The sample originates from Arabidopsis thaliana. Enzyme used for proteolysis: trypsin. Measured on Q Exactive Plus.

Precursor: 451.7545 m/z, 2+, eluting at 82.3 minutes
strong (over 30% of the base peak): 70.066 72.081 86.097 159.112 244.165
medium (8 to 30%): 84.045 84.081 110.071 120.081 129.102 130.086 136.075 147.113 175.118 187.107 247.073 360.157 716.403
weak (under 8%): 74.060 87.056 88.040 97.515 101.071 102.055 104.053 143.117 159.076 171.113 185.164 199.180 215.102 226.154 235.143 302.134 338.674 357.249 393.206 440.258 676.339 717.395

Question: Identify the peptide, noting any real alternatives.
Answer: SVDMLIPK (confidence 99%)

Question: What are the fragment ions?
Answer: 70.066 is imm P, 72.081 is imm V, 84.081 is imm K-NH3, 86.097 is imm L/I, 88.040 is imm D, 104.053 is imm M, 129.102 is y1-H2O, 130.086 is y1-NH3, 147.113 is y1, 159.112 is a2, 187.107 is b2, 215.102 is int VD, 226.154 is y2-H2O, 244.165 is y2, 247.073 is int DM, 302.134 is b3, 357.249 is y3, 360.157 is int DML, 716.403 is y6

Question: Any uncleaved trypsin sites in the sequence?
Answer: No site was missed.

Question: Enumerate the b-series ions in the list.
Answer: b2 and b3.

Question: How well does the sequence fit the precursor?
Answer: theoretical_mz=451.7544; error=+0.2 ppm.

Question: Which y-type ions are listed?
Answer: y1, y2, y3 and y6.